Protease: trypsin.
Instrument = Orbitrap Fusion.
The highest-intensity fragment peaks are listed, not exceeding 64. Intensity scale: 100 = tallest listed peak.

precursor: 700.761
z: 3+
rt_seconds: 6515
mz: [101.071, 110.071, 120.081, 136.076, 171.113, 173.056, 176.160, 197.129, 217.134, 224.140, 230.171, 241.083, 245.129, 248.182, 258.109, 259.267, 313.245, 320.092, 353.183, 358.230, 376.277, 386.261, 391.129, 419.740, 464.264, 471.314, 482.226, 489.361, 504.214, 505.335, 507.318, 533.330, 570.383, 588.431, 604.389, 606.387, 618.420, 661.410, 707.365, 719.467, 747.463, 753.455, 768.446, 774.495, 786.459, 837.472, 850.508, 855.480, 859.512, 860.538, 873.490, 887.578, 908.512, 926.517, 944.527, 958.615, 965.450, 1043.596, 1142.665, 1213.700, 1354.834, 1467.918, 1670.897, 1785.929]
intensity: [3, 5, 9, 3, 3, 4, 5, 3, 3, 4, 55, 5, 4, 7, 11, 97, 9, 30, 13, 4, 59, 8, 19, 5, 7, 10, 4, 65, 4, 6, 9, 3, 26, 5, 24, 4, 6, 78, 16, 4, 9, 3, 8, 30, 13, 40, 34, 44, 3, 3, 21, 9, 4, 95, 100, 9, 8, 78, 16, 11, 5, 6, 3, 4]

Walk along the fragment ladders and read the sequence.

With a charge of 3+, the precursor at m/z 700.761 amounts to 2099.261 Da as a neutral molecule.

y series, reading in from the C-terminus, initial value water plus a proton (19.018):
y1 376.277: +357.259 = K(+229.16)
y2 489.361: +113.084 = L/I
y3 604.389: +115.028 = D
y4 661.410: +57.021 = G
y5 774.495: +113.085 = L/I
y6 887.578: +113.083 = L/I
y7 958.615: +71.037 = A
Between the last y ion and the whole peptide (MH+): 1141.65 = an unassigned stretch

The b-ion series, read from the N-terminus, with a start of 1.007 (one proton):
b1 358.230: +357.223 = Q with the terminal +229.16
b2 471.314: +113.084 = L/I
b3 570.383: +99.069 = V
b5 786.459: +216.076 = tentatively D + T, or E + S, order unknown
b6 873.490: +87.031 = S
b7 944.527: +71.037 = A
b8 1043.596: +99.069 = V
b9 1142.665: +99.069 = V
b10 1213.700: +71.035 = A

These steps get as far as (+229.16)-QLV[216.076 Da]SAVVALLGDLK(+229.16), leaving the gaps open. I and L are not distinguished.

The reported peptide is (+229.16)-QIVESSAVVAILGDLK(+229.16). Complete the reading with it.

ES weighs 216.075, for the gap of 216.076.
Its calculated mass is 2099.261 Da, and the precursor gives 2099.261.

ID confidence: near certain, 99%
Ion assignments:
- 101.071: immonium Q
- 171.113: int. AV
- 173.056: int. GD
- 230.171: whole tag
- 358.230: b1
- 376.277: y1
- 471.314: b2
- 489.361: y2
- 570.383: b3
- 604.389: y3
- 661.410: y4
- 768.446: b5-H2O
- 774.495: y5
- 786.459: b5
- 855.480: b6-H2O
- 873.490: b6
- 887.578: y6
- 926.517: b7-H2O
- 944.527: b7
- 958.615: y7
- 1043.596: b8
- 1142.665: b9
- 1213.700: b10